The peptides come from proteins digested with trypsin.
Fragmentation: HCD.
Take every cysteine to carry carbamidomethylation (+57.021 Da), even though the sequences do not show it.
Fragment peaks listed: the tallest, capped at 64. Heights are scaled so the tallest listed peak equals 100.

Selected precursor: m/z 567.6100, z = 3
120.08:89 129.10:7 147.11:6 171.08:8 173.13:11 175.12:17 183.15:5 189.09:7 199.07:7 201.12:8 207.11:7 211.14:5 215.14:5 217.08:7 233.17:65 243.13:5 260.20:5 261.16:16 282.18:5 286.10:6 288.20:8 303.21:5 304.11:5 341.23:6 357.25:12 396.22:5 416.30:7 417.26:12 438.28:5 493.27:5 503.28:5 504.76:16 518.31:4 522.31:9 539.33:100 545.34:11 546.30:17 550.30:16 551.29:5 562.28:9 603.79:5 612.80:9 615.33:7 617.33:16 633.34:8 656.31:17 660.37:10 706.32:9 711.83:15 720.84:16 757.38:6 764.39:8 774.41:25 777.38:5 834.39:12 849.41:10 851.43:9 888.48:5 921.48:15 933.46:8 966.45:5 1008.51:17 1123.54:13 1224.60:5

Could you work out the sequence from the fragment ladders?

A precursor at m/z 567.6100 with charge 3+ means a neutral mass of 1699.808 Da.

Reading the y ions from the C-terminus, with water plus a proton (19.018) as the start:
y1 175.12: +156.10 = R
y2 303.21: +128.09 = K
y3 416.30: +113.09 = L/I
y4 545.34: +129.04 = E
y5 660.37: +115.03 = tentatively D
y6 774.41: +114.04 = N
y7 921.48: +147.07 = F
y8 1008.51: +87.03 = S
y9 1123.54: +115.03 = D
y10 1224.60: +101.06 = T
From: last y ion; to: whole peptide (MH+); difference: 476.22 = residues not identified by this step

Putting the steps together: [476.22]TDSFN[115.03]ELKR. This is not a full sequence. L = Leu or Ile.

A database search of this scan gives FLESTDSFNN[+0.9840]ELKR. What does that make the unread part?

476.22: FLES, 476.227 by calculation
115.03: N[+0.9840], 115.027 by calculation
The whole peptide comes to 1699.805 Da, against 1699.808 measured.

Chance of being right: 95%
Assignments:
| m/z | ion |
|---|---|
| 120.08 | imm F |
| 171.08 | int. ST-H2O |
| 175.12 | y1 |
| 189.09 | int. ST |
| 199.07 | int. ES-H2O |
| 215.14 | int. LE-CO |
| 217.08 | int. ES |
| 233.17 | a2 |
| 243.13 | int. LE |
| 261.16 | b2 |
| 286.10 | int. STD-H2O |
| 303.21 | y2 |
| 304.11 | int. STD |
| 416.30 | y3 |
| 504.76 | y8^2 |
| 545.34 | y4 |
| 562.28 | y9^2 |
| 603.79 | y10-H2O^2 |
| 612.80 | y10^2 |
| 656.31 | y11^2 |
| 660.37 | y5 |
| 711.83 | y12-H2O^2 |
| 720.84 | y12^2 |
| 757.38 | y6-NH3 |
| 774.41 | y6 |
| 777.38 | y13^2 |
| 921.48 | y7 |
| 1008.51 | y8 |
| 1123.54 | y9 |
| 1224.60 | y10 |